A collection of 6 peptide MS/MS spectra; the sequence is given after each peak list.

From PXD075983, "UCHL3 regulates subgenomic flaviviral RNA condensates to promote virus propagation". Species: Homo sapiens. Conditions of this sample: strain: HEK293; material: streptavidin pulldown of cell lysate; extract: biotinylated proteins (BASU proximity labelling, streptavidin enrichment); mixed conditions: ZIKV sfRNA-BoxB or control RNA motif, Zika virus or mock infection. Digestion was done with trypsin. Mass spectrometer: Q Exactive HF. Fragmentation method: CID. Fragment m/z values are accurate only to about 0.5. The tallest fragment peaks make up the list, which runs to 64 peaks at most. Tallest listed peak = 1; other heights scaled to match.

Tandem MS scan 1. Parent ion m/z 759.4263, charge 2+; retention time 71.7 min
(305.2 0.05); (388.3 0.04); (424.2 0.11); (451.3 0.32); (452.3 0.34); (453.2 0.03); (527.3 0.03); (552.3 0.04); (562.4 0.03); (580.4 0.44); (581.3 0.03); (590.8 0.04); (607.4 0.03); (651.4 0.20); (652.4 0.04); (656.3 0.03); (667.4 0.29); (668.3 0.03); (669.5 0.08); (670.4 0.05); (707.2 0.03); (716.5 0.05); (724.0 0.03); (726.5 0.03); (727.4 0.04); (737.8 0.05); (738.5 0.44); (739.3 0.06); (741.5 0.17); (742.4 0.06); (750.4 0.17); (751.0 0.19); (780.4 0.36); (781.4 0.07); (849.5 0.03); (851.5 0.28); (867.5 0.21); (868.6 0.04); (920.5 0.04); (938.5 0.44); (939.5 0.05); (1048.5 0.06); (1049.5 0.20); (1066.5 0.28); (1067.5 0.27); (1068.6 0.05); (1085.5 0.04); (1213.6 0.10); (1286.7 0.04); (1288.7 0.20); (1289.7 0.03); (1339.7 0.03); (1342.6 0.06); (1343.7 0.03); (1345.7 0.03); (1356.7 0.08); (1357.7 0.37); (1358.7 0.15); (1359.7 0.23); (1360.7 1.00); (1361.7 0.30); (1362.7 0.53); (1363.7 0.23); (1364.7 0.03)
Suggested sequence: [TMTpro]-FQAEASEK[TMTpro]
Match confidence: very high, 99%
Alternatives: none close
Explained peaks:
(305.2 0.05) ?; (388.3 0.04) ?; (424.2 0.11) a1; (451.3 0.32) y1; (452.3 0.34) b1; (453.2 0.03) b1 13C; (527.3 0.03) ?; (552.3 0.04) a2; (562.4 0.03) ?; (580.4 0.44) y2 or b2; (581.3 0.03) ?; (590.8 0.04) ?; (607.4 0.03) ?; (651.4 0.20) b3; (652.4 0.04) b3 13C; (656.3 0.03) ?; (667.4 0.29) y3; (668.3 0.03) y3 13C; (669.5 0.08) ?; (670.4 0.05) ?; (707.2 0.03) ?; (716.5 0.05) ?; (724.0 0.03) ?; (726.5 0.03) ?; (727.4 0.04) ?; (737.8 0.05) ?; (738.5 0.44) y4; (739.3 0.06) y4 13C; (741.5 0.17) ?; (742.4 0.06) ?; (750.4 0.17) p-H2O++; (751.0 0.19) ?; (780.4 0.36) b4; (781.4 0.07) b4 13C; (849.5 0.03) y5-H2O; (851.5 0.28) b5; (867.5 0.21) y5; (868.6 0.04) y5 13C; (920.5 0.04) ?; (938.5 0.44) y6; (939.5 0.05) y6 13C; (1048.5 0.06) y7-H2O; (1049.5 0.20) b7-H2O or y7-NH3; (1066.5 0.28) y7; (1067.5 0.27) b7; (1068.6 0.05) b7 13C; (1085.5 0.04) ?; (1213.6 0.10) ?; (1286.7 0.04) ?; (1288.7 0.20) ?; (1289.7 0.03) ?; (1339.7 0.03) ?; (1342.6 0.06) ?; (1343.7 0.03) ?; (1345.7 0.03) ?; (1356.7 0.08) ?; (1357.7 0.37) ?; (1358.7 0.15) ?; (1359.7 0.23) ?; (1360.7 1.00) ?; (1361.7 0.30) ?; (1362.7 0.53) ?; (1363.7 0.23) ?; (1364.7 0.03) ?

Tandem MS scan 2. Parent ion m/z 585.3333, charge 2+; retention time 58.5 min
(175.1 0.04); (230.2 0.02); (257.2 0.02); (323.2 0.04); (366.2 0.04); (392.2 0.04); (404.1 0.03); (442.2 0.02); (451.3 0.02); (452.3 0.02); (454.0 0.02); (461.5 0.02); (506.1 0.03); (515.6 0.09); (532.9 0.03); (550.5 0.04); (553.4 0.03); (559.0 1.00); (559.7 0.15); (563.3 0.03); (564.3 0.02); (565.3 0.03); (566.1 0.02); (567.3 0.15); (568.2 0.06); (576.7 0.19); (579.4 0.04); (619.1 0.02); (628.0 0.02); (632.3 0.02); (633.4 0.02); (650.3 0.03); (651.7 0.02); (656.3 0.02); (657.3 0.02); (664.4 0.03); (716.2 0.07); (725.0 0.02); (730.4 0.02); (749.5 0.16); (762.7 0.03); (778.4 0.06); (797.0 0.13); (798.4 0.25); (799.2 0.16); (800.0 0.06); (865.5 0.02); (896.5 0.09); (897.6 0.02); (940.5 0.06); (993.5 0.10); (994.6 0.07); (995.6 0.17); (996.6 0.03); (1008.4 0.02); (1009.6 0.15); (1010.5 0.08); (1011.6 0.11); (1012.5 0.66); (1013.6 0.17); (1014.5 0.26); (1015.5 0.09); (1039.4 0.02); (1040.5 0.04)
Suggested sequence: [TMTpro]-SNGSVFVR
Match confidence: high, 90%
Alternatives: none close
Explained peaks:
(175.1 0.04) y1; (230.2 0.02) ?; (257.2 0.02) y2-NH3; (323.2 0.04) ?; (366.2 0.04) ?; (392.2 0.04) b1; (404.1 0.03) ?; (442.2 0.02) ?; (451.3 0.02) ?; (452.3 0.02) ?; (454.0 0.02) ?; (461.5 0.02) ?; (506.1 0.03) b2; (515.6 0.09) ?; (532.9 0.03) ?; (550.5 0.04) ?; (553.4 0.03) ?; (559.0 1.00) ?; (559.7 0.15) ?; (563.3 0.03) b3; (564.3 0.02) ?; (565.3 0.03) ?; (566.1 0.02) ?; (567.3 0.15) ?; (568.2 0.06) ?; (576.7 0.19) p-H2O++; (579.4 0.04) ?; (619.1 0.02) ?; (628.0 0.02) ?; (632.3 0.02) ?; (633.4 0.02) b4-NH3; (650.3 0.03) b4; (651.7 0.02) ?; (656.3 0.02) ?; (657.3 0.02) ?; (664.4 0.03) y6; (716.2 0.07) ?; (725.0 0.02) ?; (730.4 0.02) ?; (749.5 0.16) b5; (762.7 0.03) ?; (778.4 0.06) y7; (797.0 0.13) ?; (798.4 0.25) ?; (799.2 0.16) ?; (800.0 0.06) ?; (865.5 0.02) ?; (896.5 0.09) b6; (897.6 0.02) b6 13C; (940.5 0.06) ?; (993.5 0.10) ?; (994.6 0.07) ?; (995.6 0.17) b7; (996.6 0.03) b7 13C; (1008.4 0.02) ?; (1009.6 0.15) ?; (1010.5 0.08) ?; (1011.6 0.11) ?; (1012.5 0.66) ?; (1013.6 0.17) ?; (1014.5 0.26) ?; (1015.5 0.09) ?; (1039.4 0.02) ?; (1040.5 0.04) ?

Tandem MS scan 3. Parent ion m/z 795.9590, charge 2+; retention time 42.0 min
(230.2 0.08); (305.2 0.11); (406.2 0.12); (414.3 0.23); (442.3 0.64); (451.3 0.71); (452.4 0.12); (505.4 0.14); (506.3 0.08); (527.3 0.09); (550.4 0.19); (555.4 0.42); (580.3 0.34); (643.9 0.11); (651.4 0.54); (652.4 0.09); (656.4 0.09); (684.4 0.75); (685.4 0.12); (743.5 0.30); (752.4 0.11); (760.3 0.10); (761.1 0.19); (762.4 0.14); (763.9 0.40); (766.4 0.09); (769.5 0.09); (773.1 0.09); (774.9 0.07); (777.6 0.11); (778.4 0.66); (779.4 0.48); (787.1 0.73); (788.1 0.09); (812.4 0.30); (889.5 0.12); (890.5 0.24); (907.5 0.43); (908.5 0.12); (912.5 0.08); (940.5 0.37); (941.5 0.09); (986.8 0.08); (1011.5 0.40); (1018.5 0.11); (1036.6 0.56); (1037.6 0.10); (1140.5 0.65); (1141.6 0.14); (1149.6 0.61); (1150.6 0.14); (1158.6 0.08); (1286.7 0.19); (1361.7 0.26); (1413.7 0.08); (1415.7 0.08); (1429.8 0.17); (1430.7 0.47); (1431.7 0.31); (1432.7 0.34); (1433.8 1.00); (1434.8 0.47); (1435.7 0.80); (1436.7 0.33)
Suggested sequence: [TMTpro]-HLEQQAEK[TMTpro]
Match confidence: very high, 99%
Alternatives: none close
Explained peaks:
(230.2 0.08) ?; (305.2 0.11) ?; (406.2 0.12) ?; (414.3 0.23) a1; (442.3 0.64) b1; (451.3 0.71) y1; (452.4 0.12) y1 13C; (505.4 0.14) ?; (506.3 0.08) ?; (527.3 0.09) a2; (550.4 0.19) ?; (555.4 0.42) b2; (580.3 0.34) y2; (643.9 0.11) ?; (651.4 0.54) y3; (652.4 0.09) y3 13C; (656.4 0.09) a3; (684.4 0.75) b3; (685.4 0.12) b3 13C; (743.5 0.30) ?; (752.4 0.11) ?; (760.3 0.10) ?; (761.1 0.19) ?; (762.4 0.14) ?; (763.9 0.40) ?; (766.4 0.09) ?; (769.5 0.09) ?; (773.1 0.09) ?; (774.9 0.07) ?; (777.6 0.11) ?; (778.4 0.66) ?; (779.4 0.48) ?; (787.1 0.73) p-H2O++; (788.1 0.09) ?; (812.4 0.30) b4; (889.5 0.12) y5-H2O; (890.5 0.24) y5-NH3; (907.5 0.43) y5; (908.5 0.12) y5 13C; (912.5 0.08) a5; (940.5 0.37) b5; (941.5 0.09) b5 13C; (986.8 0.08) ?; (1011.5 0.40) b6; (1018.5 0.11) y6-H2O; (1036.6 0.56) y6; (1037.6 0.10) y6 13C; (1140.5 0.65) b7; (1141.6 0.14) b7 13C; (1149.6 0.61) y7; (1150.6 0.14) y7 13C; (1158.6 0.08) ?; (1286.7 0.19) ?; (1361.7 0.26) ?; (1413.7 0.08) ?; (1415.7 0.08) ?; (1429.8 0.17) ?; (1430.7 0.47) ?; (1431.7 0.31) ?; (1432.7 0.34) ?; (1433.8 1.00) ?; (1434.8 0.47) ?; (1435.7 0.80) ?; (1436.7 0.33) ?

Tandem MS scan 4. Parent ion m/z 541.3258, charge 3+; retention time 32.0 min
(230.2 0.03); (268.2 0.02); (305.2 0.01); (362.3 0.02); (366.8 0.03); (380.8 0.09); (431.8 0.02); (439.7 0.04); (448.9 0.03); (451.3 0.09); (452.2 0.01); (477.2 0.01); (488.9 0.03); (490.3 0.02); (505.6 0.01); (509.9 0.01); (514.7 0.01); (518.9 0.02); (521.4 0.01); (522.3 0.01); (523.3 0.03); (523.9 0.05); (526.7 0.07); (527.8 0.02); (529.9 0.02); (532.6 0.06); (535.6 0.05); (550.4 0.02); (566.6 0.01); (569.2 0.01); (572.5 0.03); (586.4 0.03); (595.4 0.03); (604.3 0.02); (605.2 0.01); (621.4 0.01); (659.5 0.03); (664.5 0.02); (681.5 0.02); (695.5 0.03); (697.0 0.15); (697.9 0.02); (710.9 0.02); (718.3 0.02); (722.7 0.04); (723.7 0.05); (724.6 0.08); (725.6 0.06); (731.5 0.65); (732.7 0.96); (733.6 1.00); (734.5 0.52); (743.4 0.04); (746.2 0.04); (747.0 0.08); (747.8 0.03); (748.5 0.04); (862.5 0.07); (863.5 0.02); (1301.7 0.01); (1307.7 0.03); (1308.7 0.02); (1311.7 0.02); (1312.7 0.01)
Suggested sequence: [TMTpro]-GQNRPTNVK[TMTpro]
Match confidence: high, 90%
Alternatives: none close
Explained peaks:
(230.2 0.03) ?; (268.2 0.02) ?; (305.2 0.01) ?; (362.3 0.02) b1; (366.8 0.03) ?; (380.8 0.09) b4++; (431.8 0.02) ?; (439.7 0.04) ?; (448.9 0.03) ?; (451.3 0.09) y1; (452.2 0.01) y1 13C; (477.2 0.01) ?; (488.9 0.03) ?; (490.3 0.02) b2; (505.6 0.01) ?; (509.9 0.01) ?; (514.7 0.01) ?; (518.9 0.02) ?; (521.4 0.01) ?; (522.3 0.01) ?; (523.3 0.03) ?; (523.9 0.05) ?; (526.7 0.07) ?; (527.8 0.02) ?; (529.9 0.02) ?; (532.6 0.06) ?; (535.6 0.05) p-H2O+++; (550.4 0.02) y2; (566.6 0.01) ?; (569.2 0.01) ?; (572.5 0.03) ?; (586.4 0.03) ?; (595.4 0.03) ?; (604.3 0.02) ?; (605.2 0.01) ?; (621.4 0.01) ?; (659.5 0.03) ?; (664.5 0.02) ?; (681.5 0.02) ?; (695.5 0.03) ?; (697.0 0.15) ?; (697.9 0.02) ?; (710.9 0.02) ?; (718.3 0.02) ?; (722.7 0.04) ?; (723.7 0.05) ?; (724.6 0.08) ?; (725.6 0.06) ?; (731.5 0.65) ?; (732.7 0.96) ?; (733.6 1.00) ?; (734.5 0.52) ?; (743.4 0.04) b4-NH3; (746.2 0.04) ?; (747.0 0.08) ?; (747.8 0.03) ?; (748.5 0.04) y4-NH3; (862.5 0.07) y5; (863.5 0.02) y5 13C; (1301.7 0.01) ?; (1307.7 0.03) ?; (1308.7 0.02) ?; (1311.7 0.02) ?; (1312.7 0.01) ?

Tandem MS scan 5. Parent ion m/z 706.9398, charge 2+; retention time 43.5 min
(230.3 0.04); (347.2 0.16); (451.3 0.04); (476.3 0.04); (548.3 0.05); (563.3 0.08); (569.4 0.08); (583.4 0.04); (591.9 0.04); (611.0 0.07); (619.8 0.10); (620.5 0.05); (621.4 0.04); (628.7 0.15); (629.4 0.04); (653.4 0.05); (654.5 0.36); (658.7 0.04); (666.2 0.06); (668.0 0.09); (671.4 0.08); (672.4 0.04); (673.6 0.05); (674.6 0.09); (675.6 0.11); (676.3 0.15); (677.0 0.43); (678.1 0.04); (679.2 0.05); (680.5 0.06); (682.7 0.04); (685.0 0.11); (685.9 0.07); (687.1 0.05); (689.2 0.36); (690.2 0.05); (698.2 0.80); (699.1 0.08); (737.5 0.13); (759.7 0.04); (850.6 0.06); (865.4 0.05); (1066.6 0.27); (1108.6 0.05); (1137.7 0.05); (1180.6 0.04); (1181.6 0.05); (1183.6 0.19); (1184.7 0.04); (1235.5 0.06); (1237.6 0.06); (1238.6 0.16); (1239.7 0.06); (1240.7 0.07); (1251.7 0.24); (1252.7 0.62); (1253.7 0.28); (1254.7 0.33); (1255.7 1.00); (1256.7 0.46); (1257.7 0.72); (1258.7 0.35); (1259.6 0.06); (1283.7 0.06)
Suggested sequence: [TMTpro]-K[TMTpro]LSEATR
Match confidence: very high, 99%
Alternatives: none close
Explained peaks:
(230.3 0.04) ?; (347.2 0.16) y3; (451.3 0.04) ?; (476.3 0.04) y4; (548.3 0.05) ?; (563.3 0.08) y5; (569.4 0.08) b5++; (583.4 0.04) ?; (591.9 0.04) ?; (611.0 0.07) ?; (619.8 0.10) b6++; (620.5 0.05) ?; (621.4 0.04) ?; (628.7 0.15) ?; (629.4 0.04) ?; (653.4 0.05) ?; (654.5 0.36) ?; (658.7 0.04) ?; (666.2 0.06) ?; (668.0 0.09) ?; (671.4 0.08) ?; (672.4 0.04) ?; (673.6 0.05) ?; (674.6 0.09) ?; (675.6 0.11) ?; (676.3 0.15) y6; (677.0 0.43) ?; (678.1 0.04) ?; (679.2 0.05) ?; (680.5 0.06) ?; (682.7 0.04) ?; (685.0 0.11) ?; (685.9 0.07) ?; (687.1 0.05) ?; (689.2 0.36) ?; (690.2 0.05) ?; (698.2 0.80) p-H2O++; (699.1 0.08) ?; (737.5 0.13) b1; (759.7 0.04) ?; (850.6 0.06) b2; (865.4 0.05) ?; (1066.6 0.27) b4; (1108.6 0.05) ?; (1137.7 0.05) b5; (1180.6 0.04) ?; (1181.6 0.05) ?; (1183.6 0.19) ?; (1184.7 0.04) ?; (1235.5 0.06) ?; (1237.6 0.06) ?; (1238.6 0.16) b6; (1239.7 0.06) b6 13C; (1240.7 0.07) ?; (1251.7 0.24) ?; (1252.7 0.62) ?; (1253.7 0.28) ?; (1254.7 0.33) ?; (1255.7 1.00) ?; (1256.7 0.46) ?; (1257.7 0.72) ?; (1258.7 0.35) ?; (1259.6 0.06) ?; (1283.7 0.06) ?

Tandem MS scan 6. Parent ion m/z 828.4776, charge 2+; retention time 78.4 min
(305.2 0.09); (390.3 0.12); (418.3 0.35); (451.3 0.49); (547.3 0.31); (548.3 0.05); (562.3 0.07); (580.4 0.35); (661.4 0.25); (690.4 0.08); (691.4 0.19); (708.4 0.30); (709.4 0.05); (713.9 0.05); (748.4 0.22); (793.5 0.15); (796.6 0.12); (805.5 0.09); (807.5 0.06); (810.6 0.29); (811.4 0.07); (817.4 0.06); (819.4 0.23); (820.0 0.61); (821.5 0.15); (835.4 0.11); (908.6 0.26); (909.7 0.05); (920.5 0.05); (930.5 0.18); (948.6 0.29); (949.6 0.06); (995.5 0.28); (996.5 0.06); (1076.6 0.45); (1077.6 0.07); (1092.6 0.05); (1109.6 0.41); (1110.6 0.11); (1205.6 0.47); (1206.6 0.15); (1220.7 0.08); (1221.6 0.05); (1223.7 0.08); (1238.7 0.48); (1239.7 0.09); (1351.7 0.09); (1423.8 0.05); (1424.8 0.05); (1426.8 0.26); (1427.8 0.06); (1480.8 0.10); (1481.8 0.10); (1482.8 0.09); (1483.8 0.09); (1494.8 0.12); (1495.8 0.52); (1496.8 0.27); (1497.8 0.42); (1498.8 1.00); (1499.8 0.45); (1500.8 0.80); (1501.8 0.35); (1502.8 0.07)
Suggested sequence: [TMTpro]-LENSSLQEK[TMTpro]
Match confidence: very high, 99%
Alternatives: none close
Explained peaks:
(305.2 0.09) ?; (390.3 0.12) a1; (418.3 0.35) b1; (451.3 0.49) y1; (547.3 0.31) b2; (548.3 0.05) b2 13C; (562.3 0.07) y2-H2O; (580.4 0.35) y2; (661.4 0.25) b3; (690.4 0.08) y3-H2O; (691.4 0.19) y3-NH3; (708.4 0.30) y3; (709.4 0.05) y3 13C; (713.9 0.05) ?; (748.4 0.22) b4; (793.5 0.15) ?; (796.6 0.12) ?; (805.5 0.09) ?; (807.5 0.06) a5; (810.6 0.29) ?; (811.4 0.07) ?; (817.4 0.06) b5-H2O; (819.4 0.23) p-H2O++; (820.0 0.61) ?; (821.5 0.15) y4; (835.4 0.11) b5; (908.6 0.26) y5; (909.7 0.05) y5 13C; (920.5 0.05) a6; (930.5 0.18) b6-H2O; (948.6 0.29) b6; (949.6 0.06) b6 13C; (995.5 0.28) y6; (996.5 0.06) y6 13C; (1076.6 0.45) b7; (1077.6 0.07) b7 13C; (1092.6 0.05) y7-NH3; (1109.6 0.41) y7; (1110.6 0.11) y7 13C; (1205.6 0.47) b8; (1206.6 0.15) b8 13C; (1220.7 0.08) y8-H2O; (1221.6 0.05) ?; (1223.7 0.08) ?; (1238.7 0.48) y8; (1239.7 0.09) y8 13C; (1351.7 0.09) ?; (1423.8 0.05) ?; (1424.8 0.05) ?; (1426.8 0.26) ?; (1427.8 0.06) ?; (1480.8 0.10) ?; (1481.8 0.10) ?; (1482.8 0.09) ?; (1483.8 0.09) ?; (1494.8 0.12) ?; (1495.8 0.52) ?; (1496.8 0.27) ?; (1497.8 0.42) ?; (1498.8 1.00) ?; (1499.8 0.45) ?; (1500.8 0.80) ?; (1501.8 0.35) ?; (1502.8 0.07) ?